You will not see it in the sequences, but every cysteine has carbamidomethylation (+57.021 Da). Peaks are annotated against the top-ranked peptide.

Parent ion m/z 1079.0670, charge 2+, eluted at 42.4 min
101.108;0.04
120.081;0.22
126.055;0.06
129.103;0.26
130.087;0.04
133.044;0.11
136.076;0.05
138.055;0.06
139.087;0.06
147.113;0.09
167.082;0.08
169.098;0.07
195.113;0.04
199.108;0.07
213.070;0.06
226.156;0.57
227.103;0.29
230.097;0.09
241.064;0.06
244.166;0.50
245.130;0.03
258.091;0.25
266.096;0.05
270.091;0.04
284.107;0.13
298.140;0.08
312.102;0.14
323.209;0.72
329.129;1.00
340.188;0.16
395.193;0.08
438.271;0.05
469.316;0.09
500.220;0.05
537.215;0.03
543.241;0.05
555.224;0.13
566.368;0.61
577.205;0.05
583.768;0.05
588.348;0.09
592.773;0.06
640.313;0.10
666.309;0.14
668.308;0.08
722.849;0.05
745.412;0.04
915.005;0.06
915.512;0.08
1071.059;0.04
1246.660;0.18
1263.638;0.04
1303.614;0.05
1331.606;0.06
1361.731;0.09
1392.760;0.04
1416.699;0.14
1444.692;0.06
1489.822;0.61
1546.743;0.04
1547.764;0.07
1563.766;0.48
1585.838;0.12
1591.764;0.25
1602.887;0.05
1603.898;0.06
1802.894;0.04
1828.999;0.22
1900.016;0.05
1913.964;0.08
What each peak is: no assignments
Best hit: unassigned

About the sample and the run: Sample source (organism): Equus caballus. The sample: material: synovial fluid; extract: native (no depletion). Digestion of the proteins employed trypsin. The instrument in this experiment was Q Exactive.